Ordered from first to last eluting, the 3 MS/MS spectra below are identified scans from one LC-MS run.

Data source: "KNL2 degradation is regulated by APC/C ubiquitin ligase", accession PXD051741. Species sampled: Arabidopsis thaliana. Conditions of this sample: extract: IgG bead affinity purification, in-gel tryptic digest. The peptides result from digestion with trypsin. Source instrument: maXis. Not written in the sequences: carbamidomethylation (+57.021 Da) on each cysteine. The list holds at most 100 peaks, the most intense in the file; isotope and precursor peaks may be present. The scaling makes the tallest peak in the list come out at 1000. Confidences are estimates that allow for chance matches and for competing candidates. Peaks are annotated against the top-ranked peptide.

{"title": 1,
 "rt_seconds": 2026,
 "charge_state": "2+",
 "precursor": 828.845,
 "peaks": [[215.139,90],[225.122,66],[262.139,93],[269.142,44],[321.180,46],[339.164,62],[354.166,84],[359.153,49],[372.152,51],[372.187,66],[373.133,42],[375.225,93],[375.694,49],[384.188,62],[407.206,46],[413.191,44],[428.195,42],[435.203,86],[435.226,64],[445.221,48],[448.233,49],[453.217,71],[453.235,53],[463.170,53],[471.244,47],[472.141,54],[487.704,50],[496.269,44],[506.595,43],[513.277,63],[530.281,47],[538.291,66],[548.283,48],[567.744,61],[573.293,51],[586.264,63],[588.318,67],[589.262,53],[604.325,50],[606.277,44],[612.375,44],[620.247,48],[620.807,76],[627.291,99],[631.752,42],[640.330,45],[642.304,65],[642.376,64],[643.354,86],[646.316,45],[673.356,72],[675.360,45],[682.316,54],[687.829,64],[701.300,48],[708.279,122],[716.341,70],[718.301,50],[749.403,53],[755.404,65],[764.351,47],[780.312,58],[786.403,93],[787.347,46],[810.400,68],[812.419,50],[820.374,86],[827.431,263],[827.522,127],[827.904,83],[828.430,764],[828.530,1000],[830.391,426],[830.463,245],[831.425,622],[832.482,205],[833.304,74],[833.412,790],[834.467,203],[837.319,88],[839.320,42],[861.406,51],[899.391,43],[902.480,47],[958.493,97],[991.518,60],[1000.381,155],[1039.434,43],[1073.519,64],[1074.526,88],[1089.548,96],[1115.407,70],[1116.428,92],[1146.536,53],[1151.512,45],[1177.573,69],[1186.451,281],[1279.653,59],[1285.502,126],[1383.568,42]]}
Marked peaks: {"215.139": "a2", "225.122": "b2-H2O", "354.166": "b3-H2O", "453.235": "b4-H2O", "471.244": "b4", "708.279": "y6", "820.374": "b7", "837.319": "y7", "1000.381": "y8", "1115.407": "y9", "1186.451": "y10", "1285.502": "y11"}
Sequence: EIEVADYESSDEDR
Confidence in the match: 0.90

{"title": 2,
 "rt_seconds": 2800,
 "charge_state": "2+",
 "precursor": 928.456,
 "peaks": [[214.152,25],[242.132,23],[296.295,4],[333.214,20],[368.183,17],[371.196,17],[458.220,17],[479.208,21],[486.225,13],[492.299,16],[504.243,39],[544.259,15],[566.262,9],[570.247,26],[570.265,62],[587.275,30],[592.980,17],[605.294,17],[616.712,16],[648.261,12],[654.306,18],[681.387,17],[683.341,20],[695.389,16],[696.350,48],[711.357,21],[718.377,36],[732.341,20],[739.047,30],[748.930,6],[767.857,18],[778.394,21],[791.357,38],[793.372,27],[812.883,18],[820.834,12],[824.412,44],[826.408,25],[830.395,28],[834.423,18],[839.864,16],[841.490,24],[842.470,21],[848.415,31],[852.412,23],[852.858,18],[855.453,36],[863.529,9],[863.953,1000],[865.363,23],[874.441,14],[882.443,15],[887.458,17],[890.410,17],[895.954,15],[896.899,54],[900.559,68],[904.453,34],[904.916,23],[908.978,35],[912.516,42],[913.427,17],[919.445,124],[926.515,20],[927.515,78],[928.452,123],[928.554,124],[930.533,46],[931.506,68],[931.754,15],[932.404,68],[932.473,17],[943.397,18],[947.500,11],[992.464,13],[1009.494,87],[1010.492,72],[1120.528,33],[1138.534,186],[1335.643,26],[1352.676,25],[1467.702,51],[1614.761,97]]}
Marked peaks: {"214.152": "a2", "333.214": "y3", "486.225": "b4-H2O", "504.243": "b4", "587.275": "b5-H2O", "605.294": "b5", "696.350": "y6", "718.377": "b6", "824.412": "y7", "830.395": "b7-NH3", "904.453": "b8", "919.445": "parent-H2O^2+", "928.452": "parent^2+", "992.464": "y9-NH3", "1009.494": "y9", "1010.492": "y9 isotope", "1120.528": "y10-H2O", "1138.534": "y10", "1335.643": "y12-NH3", "1352.676": "y12", "1467.702": "y13", "1614.761": "y14"}
Sequence: QIFDTLEGQQAEYSVK
Confidence in the match: 0.99

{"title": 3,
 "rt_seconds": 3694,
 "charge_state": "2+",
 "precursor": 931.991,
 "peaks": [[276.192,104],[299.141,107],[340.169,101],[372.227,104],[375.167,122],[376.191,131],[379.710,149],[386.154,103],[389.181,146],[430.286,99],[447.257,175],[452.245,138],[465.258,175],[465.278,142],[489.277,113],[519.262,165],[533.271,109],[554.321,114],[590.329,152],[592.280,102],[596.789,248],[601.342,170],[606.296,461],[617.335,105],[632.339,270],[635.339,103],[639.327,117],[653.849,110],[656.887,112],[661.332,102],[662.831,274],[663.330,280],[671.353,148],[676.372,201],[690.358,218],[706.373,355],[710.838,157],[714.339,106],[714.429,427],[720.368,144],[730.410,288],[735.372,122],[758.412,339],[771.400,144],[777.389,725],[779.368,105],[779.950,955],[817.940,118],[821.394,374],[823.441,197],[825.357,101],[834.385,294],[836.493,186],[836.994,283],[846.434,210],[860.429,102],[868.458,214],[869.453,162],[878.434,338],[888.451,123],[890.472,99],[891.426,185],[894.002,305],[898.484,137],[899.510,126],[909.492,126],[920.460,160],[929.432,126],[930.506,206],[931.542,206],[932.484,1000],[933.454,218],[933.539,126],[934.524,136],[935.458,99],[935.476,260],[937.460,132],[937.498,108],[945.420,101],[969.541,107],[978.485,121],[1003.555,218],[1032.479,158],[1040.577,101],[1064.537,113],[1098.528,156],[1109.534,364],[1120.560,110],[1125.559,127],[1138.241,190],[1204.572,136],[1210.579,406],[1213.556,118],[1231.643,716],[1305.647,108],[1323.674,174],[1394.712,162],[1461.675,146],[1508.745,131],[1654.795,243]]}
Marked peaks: {"452.245": "b5-NH3", "632.339": "b6", "821.394": "y6", "920.460": "y7", "1231.643": "y10", "1394.712": "y11", "1508.745": "y12"}
Sequence: AVALNYPTLVPAYWER
Confidence in the match: 0.90